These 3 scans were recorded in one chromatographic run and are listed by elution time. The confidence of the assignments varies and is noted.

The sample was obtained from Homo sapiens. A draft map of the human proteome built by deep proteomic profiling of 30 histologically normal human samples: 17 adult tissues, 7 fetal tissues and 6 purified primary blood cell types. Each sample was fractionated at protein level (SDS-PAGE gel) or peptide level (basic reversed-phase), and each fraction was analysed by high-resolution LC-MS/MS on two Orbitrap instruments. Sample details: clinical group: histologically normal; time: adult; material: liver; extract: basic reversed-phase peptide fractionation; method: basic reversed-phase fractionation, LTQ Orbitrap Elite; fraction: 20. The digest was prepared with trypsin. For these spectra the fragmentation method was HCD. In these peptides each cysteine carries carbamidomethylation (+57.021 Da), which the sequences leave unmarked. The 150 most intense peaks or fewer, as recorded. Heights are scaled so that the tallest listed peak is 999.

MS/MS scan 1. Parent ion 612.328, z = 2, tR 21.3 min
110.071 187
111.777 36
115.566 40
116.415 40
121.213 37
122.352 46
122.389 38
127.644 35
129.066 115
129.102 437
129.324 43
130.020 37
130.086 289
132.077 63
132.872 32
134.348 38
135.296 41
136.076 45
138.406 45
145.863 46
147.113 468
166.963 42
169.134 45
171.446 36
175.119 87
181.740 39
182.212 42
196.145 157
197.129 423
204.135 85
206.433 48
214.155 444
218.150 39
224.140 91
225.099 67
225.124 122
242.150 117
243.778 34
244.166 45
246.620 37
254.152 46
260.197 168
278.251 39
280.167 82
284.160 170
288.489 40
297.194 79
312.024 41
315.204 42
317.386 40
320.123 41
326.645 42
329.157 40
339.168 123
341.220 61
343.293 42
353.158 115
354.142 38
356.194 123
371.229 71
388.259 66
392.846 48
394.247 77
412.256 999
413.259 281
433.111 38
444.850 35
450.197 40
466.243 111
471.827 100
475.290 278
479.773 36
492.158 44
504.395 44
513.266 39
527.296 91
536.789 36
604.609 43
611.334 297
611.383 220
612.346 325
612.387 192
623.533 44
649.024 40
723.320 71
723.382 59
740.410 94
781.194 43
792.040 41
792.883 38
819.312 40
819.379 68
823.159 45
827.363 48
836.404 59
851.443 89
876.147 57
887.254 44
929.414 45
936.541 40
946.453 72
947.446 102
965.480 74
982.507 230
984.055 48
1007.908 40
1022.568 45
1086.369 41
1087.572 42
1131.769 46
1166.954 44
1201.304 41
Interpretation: QLNQQHSQIK
Reliability: near certain
Species: Homo sapiens
Fragment matches:
imm H 110.07
y1-H2O 129.10
y1-NH3 130.09
y1 147.11
a2 214.16
b2-H2O 224.14
b2-NH3 225.12
b2 242.15
y2 260.20
b3-NH3 339.17
int. QHS 353.16
b3 356.19
y3-NH3 371.23
y3 388.26
b4-H2O 466.24
y4 475.29
y6-NH3 723.38
y6 740.41
b7-NH3 819.38
b7 836.40
y7-NH3 851.44
b8-H2O 946.45
y8-NH3 965.48
y8 982.51

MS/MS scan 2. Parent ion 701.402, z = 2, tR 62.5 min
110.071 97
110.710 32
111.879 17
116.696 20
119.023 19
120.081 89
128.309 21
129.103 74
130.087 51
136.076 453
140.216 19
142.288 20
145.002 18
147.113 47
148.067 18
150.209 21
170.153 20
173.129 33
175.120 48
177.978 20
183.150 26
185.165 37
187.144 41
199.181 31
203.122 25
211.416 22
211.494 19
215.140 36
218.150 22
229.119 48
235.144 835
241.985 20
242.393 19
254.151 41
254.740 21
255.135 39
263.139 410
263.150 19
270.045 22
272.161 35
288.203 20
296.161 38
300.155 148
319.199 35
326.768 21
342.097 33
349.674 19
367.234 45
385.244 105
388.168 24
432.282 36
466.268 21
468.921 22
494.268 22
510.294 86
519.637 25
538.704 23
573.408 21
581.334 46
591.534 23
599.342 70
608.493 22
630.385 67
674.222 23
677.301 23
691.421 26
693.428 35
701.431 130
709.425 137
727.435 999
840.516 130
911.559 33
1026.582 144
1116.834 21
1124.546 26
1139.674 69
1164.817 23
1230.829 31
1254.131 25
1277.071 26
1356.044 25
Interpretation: YVIN(+0.98)AIPPTLTAK
Reliability: near certain
Species: Homo sapiens
Fragment matches:
y1-H2O 129.10
y1-NH3 130.09
imm Y 136.08
y1 147.11
int. TL-CO 187.14
int. TL 215.14
y2 218.15
int. IN(+0.98) 229.12
a2 235.14
b2 263.14
int. PPT 296.16
int. IN(+0.98)A 300.16
y3 319.20
y4 432.28
int. PPTLT 510.29
int. PPTLTA 581.33
y6 630.39
y7-H2O 709.43
y7 727.44
y8 840.52
y9 911.56
y10 1026.58
y11 1139.67

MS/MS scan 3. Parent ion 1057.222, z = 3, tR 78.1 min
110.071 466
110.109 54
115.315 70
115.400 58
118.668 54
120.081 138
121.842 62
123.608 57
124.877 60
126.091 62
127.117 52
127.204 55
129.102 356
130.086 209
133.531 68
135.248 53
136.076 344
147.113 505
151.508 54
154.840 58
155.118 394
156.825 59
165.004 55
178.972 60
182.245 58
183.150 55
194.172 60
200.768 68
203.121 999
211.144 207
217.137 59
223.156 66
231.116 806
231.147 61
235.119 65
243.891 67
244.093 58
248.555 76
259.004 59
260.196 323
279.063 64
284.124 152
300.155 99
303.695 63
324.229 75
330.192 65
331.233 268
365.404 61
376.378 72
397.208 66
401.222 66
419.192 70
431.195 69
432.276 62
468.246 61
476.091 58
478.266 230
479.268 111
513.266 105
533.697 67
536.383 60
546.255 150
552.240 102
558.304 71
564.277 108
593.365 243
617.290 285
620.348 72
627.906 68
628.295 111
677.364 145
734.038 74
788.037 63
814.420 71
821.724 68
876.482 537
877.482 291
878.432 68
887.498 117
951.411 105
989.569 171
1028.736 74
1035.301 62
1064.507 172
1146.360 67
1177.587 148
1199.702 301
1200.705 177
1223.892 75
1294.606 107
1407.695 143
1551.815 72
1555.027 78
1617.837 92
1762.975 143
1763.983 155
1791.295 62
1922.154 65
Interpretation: (+42.01)-VMIGENVDEKHLPTLDHPIIPADYVAIK
Reliability: likely
Lower-ranked matches: VMIGENVDEK(+42.01)HLPTLDHPIIPADYVAIK [long shot]
Species: Homo sapiens
Fragment matches for the first candidate:
imm H 110.07
y1-H2O 129.10
y1-NH3 130.09
imm Y 136.08
y1 147.11
y2 260.20
int. PAD 284.12
int. IGE 300.16
int. PII 324.23
y3 331.23
int. IPAD 397.21
int. MIGE 431.20
int. PADYV 546.26
int. PTLDH 564.28
y5 593.37
int. PADYVA 617.29
y8 876.48
y8 iso1 877.48
y9 989.57
y11 1199.70
y11 iso1 1200.71
b11 1294.61
b12 1407.70
y16 1762.98
y16 iso1 1763.98